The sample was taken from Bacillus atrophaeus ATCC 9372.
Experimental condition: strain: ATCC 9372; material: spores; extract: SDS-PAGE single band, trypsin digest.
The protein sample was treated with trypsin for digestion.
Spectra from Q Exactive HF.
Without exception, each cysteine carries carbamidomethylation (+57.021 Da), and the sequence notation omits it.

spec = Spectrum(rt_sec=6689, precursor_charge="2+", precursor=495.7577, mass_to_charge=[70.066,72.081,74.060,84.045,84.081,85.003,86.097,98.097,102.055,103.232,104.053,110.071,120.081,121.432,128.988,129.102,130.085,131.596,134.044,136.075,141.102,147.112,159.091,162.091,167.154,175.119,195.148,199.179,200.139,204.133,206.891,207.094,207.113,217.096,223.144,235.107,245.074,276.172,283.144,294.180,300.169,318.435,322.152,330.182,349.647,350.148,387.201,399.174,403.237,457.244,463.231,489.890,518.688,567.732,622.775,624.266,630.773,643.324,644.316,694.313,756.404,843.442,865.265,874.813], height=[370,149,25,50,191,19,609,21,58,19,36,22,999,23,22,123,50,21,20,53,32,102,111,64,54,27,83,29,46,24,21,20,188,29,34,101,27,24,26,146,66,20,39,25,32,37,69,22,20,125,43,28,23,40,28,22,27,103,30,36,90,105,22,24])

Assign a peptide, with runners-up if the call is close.
#1 FSLWYFK [very strong, 99%]

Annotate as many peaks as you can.
147.112  y1
294.180  y2
457.244  y3
643.324  y4
756.404  y5
843.442  y6
235.107  b2
129.102  y1-H2O
130.085  y1-NH3
276.172  y2-H2O
217.096  b2-H2O
330.182  b3-H2O
207.113  a2
300.169  int. LW
322.152  int. WY-CO
350.148  int. WY
387.201  int. SLW
463.231  int. LWY
84.081  imm. K-NH3
86.097  imm. L/I
120.081  imm. F
136.075  imm. Y
159.091  imm. W

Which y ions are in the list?
y1, y2, y3, y4, y5 and y6.

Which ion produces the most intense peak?
The ion observed at m/z 120.081 is imm. F. It represents the immonium ion of phenylalanine.

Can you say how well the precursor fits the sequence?
Compared with the calculated m/z (495.7578), the error amounts to -0.2 ppm.